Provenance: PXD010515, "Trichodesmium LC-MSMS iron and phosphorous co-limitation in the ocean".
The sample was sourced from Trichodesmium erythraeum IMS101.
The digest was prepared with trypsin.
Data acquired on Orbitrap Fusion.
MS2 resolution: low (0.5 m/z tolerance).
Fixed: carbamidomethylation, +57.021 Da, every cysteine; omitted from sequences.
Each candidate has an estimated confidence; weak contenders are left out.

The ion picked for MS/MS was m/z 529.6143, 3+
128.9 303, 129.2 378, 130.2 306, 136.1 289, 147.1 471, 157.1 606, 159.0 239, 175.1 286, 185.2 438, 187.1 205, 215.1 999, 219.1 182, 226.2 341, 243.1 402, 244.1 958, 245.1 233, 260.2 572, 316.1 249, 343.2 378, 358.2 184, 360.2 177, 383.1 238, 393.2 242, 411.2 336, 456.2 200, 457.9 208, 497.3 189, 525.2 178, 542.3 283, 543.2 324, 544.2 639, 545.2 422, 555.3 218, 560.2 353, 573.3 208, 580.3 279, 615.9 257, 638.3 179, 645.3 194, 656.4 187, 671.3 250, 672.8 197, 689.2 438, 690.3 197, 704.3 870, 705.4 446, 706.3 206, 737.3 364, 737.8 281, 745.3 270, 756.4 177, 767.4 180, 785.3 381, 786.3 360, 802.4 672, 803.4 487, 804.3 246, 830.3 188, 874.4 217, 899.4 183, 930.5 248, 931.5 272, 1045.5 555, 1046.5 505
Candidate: IEDAIDKLEQGDIK
Confidence: secure
PTMs: none
Calculated monoisotopic mass: 1585.8199 Da
Mass error: +0.7 ppm
Order not shown by the fragments: D3-A4, Q10-D12
Assigned peaks: y1+ 147.1 | a2+ 215.1 | b2+ 243.1 | y2+ 260.2 | b3+ or y3-NH3+ 358.2 | b5+ 542.3 | y5+ 560.2 | y10++ 580.3 | y6-H2O+ 671.3 | y12++ 672.8 | y6+ 689.2 | y6+ M+1 690.3 | y13++ 737.3 | b7-H2O+ 767.4 | b7+ 785.3 | y7+ 802.4 | y8+ 930.5 | y9+ 1045.5